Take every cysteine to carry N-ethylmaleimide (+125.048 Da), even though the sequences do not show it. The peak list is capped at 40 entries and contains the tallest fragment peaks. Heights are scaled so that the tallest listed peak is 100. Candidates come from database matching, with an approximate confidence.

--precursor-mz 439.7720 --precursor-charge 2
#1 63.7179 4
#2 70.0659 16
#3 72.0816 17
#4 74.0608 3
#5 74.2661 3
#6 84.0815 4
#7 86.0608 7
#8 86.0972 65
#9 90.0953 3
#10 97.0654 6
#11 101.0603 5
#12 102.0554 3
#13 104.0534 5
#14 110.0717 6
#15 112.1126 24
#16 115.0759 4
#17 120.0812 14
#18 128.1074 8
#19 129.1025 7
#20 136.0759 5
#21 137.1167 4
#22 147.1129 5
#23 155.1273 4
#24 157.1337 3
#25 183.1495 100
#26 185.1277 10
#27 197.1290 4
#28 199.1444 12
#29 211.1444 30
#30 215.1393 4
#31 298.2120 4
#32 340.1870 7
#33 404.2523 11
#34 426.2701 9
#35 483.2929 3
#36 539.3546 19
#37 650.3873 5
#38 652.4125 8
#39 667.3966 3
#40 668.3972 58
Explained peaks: 70.07 [immonium P] | 86.10 [immonium L/I] | 102.06 [immonium E] | 183.15 [a2] | 185.13 [y1] | 211.14 [b2] | 340.19 [b3] | 426.27 [y3] | 539.35 [y4] | 650.39 [y5-H2O] | 668.40 [y5]
Sequences that fit:
1. LPELLQR[+10.0083] | 90%
Modifications: a heavy SILAC label on R7
Molecular formula: C33[13C]6H69N7[15N]4O11
Precursor mass error: +3.8 ppm
Share of listed intensity explained: 63%
Backbone bonds with an ion: 4 of 6
Observed mass: 877.529 Da

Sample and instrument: Taxon: Drosophila melanogaster. The peptides come from proteins digested with trypsin. Precursors were fragmented using HCD; instrument: Q Exactive Plus.